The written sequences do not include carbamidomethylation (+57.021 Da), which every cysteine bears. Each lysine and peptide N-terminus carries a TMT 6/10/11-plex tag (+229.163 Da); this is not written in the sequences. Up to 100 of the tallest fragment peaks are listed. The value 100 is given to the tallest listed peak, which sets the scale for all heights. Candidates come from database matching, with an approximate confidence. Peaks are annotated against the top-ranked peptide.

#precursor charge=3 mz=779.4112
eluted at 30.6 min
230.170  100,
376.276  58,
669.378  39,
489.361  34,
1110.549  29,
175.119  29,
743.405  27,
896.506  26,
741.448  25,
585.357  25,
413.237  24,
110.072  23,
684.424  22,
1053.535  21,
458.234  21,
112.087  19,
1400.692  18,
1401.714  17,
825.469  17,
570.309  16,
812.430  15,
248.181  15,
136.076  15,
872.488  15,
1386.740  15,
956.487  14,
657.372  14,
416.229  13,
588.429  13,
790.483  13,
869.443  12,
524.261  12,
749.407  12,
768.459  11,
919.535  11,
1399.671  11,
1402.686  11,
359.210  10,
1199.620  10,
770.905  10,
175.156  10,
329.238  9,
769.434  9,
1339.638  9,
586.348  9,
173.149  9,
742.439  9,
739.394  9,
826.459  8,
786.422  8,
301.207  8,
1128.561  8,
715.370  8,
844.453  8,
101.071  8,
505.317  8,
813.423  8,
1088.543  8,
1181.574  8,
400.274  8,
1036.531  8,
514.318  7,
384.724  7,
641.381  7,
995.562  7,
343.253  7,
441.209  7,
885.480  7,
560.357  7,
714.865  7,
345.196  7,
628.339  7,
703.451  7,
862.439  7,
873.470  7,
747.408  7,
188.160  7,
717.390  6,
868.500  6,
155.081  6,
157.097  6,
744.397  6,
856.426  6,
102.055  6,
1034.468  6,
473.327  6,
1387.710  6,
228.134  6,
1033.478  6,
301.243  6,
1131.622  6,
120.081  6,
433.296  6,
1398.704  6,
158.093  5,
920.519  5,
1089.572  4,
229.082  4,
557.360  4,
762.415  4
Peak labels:
| m/z | ion |
|---|---|
| 376.276 | y1 +K |
| 489.361 | y2 +I |
| 588.429 | y3 +V |
| 703.451 | y4 +D |
| 790.483 | y5 +S |
| 919.535 | y6 +E |
| 301.207 | b1 +A |
| 400.274 | b2 +V |
| 514.318 | b3 +N |
| 585.357 | b4 +A |
| 684.424 | b5 +V |
| 741.448 | b6 +G |
| 872.488 | b7 +M |
| 1088.543 | b9 +SE |
| 1399.671 | b12-H2O |
| 1400.692 | b12-NH3 |
| 557.360 | a4 |
| 228.134 | internal AVG |
| 101.071 | imm(Q) |
| 102.055 | imm(E) |
| 230.170 | tag ion |
Sequence: AVNAVGMSENSQESDVIK
Estimated confidence: 0.99
Modifications: only the fixed ones; Monoisotopic mass: 2335.2095 Da; Error: +1.0 ppm; Matched intensity: 32%; Backbone bonds with an ion: 14 of 17; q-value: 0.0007; From protein: Myomesin-2 (MYOM2, P54296); Residues: 686-703

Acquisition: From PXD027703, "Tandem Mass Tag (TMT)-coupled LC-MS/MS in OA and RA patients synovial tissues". Derived from Homo sapiens. Synovial tissue lysed in SDT buffer (SDS, Tris, DTT), trypsin digestion, TMT labelling, high pH reversed-phase fractionation into fractions, LC-MS/MS on Q Exactive. Experimental condition: run type: fraction series; material: synovial tissue; mixed groups: rheumatoid arthritis pools and osteoarthritis pools; extract: high pH reversed-phase peptide fraction. The peptides result from digestion with trypsin. Instrument and fragmentation method: Q Exactive, HCD.